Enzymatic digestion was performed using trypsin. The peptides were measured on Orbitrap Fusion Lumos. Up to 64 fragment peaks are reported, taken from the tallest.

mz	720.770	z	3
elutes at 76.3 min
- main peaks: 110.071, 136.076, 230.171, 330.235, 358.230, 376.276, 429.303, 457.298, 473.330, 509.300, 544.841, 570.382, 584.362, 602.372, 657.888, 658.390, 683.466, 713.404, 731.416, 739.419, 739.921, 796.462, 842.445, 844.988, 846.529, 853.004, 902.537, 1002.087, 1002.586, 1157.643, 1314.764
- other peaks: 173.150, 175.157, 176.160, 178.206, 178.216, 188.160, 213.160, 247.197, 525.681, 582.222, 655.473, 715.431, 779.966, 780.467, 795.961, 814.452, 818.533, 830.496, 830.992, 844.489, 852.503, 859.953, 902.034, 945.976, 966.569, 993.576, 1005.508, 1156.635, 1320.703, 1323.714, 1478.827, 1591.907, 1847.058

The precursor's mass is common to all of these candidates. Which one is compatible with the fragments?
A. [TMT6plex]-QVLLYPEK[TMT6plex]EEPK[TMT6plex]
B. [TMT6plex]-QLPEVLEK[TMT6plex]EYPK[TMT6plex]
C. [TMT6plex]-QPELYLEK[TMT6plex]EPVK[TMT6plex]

Answer: A
b and y ions with a match: 18 for A, 6 for B and 3 for C.

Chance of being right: 99%
Annotated peaks: imm Y (136.076), internal VL (213.160), cleaved tag (230.171), a(1) (330.235), b(1) (358.230), y(1) (376.276), a(2) (429.303), b(2) (457.298), y(2) (473.330), y(5)^2 (544.841), b(3) (570.382), y(3)-18 (584.362), y(3) (602.372), a(4) (655.473), y(7)^2 (657.888), y(7)^2 13C (658.390), b(4) (683.466), y(4)-18 (713.404), y(4) (731.416), y(8)^2 (739.419), y(8)^2 13C (739.921), b(9)^2 (779.966), b(9)^2 13C (780.467), y(9)^2 (795.961), y(9)^2 13C (796.462), a(5) (818.533), internal PEK[TMT6plex]EE (842.445), b(10)^2 (844.489), b(5) (846.529), y(10)^2 (852.503), y(10)^2 13C (853.004), y(11)^2 (902.034), y(7) (1314.764)